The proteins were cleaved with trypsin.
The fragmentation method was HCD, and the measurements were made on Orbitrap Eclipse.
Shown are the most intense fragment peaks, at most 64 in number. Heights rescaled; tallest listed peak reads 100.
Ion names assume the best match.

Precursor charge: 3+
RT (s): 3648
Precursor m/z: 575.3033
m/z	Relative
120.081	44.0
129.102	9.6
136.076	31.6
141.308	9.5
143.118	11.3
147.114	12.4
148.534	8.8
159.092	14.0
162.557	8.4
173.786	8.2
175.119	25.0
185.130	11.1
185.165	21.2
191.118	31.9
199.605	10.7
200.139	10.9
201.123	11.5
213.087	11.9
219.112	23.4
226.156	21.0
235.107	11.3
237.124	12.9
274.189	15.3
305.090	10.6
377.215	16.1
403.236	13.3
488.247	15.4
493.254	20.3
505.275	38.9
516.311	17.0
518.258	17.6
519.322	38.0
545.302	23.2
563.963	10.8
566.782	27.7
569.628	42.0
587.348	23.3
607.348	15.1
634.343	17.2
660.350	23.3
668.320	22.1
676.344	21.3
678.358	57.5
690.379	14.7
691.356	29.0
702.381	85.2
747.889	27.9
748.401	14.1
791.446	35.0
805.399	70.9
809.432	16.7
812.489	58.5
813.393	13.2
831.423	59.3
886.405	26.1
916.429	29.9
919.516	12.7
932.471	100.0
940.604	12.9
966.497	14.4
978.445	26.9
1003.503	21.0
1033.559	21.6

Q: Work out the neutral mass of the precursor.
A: Result 1722.888 Da; calc: (m/z − 1.00728) × 3.

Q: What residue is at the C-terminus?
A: Arginine, i.e. R.

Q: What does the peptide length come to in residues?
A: Its length is 14 residues.

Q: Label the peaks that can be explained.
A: y(1) +R at 175.119, y(3) +TT at 377.215, y(4) +Q at 505.275, y(5) +W at 691.356, y(6) +N at 805.399, b(6) at 678.358, b(7) +L at 791.446, b(8) +Q at 919.516, b(9) +N at 1033.559, y(4)-NH3 at 488.247, y(7)-NH3 at 916.429, b(2)-NH3^2 at 120.081, b(6)-H2O at 660.350, precursor-NH3^3 at 569.628, imm(W) at 159.092

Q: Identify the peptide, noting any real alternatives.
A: RVFSSTLQNWQTTR (confidence 99%)

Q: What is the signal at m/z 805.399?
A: The identity of the m/z 805.399 peak is y(6): the last 6 residues (NWQTTR), charge 1+.

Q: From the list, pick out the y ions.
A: y1, y3, y4, y5 and y6.